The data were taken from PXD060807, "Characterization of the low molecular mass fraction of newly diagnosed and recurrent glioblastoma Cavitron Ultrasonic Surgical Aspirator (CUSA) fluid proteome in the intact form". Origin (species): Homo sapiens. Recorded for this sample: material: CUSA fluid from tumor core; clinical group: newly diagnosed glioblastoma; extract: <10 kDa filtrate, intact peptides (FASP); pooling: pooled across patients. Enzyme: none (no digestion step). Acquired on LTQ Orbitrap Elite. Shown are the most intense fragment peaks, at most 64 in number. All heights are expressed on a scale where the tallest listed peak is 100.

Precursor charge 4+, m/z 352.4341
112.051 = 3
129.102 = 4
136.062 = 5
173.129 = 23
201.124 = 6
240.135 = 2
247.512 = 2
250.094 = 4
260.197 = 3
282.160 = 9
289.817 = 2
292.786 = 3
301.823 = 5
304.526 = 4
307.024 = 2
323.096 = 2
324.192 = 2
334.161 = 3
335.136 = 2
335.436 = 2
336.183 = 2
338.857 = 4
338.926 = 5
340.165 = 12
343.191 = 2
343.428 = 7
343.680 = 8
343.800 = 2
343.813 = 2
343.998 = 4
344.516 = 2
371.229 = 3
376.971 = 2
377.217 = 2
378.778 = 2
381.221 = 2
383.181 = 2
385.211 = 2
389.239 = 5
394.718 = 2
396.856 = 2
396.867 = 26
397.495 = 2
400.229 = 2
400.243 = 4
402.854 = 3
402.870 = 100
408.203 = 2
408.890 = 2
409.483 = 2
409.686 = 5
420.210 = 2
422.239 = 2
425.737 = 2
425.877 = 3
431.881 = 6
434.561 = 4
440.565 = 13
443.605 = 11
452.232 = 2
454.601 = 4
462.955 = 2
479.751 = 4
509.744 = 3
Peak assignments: 173.129 is a2, 201.124 is b2, 260.197 is y2, 301.823 is b8+++, 340.165 is b9+++, 371.229 is y3-H2O, 383.181 is b10+++, 389.239 is y3, 394.718 is b7++, 402.870 is y10+++, 425.877 is b11+++, 440.565 is y11+++, 452.232 is b8++, 509.744 is b9++
Best candidate: SISRKSEDDEKL, 0.98
Mods: none
Monoisotopic mass: 1405.7049 Da
Error: +1.7 ppm
Intensity explained: 50%
Bond coverage: 7 of 11
Species: Homo sapiens
Measured neutral mass: 1405.707 Da
Order not shown by the fragments: S3-E7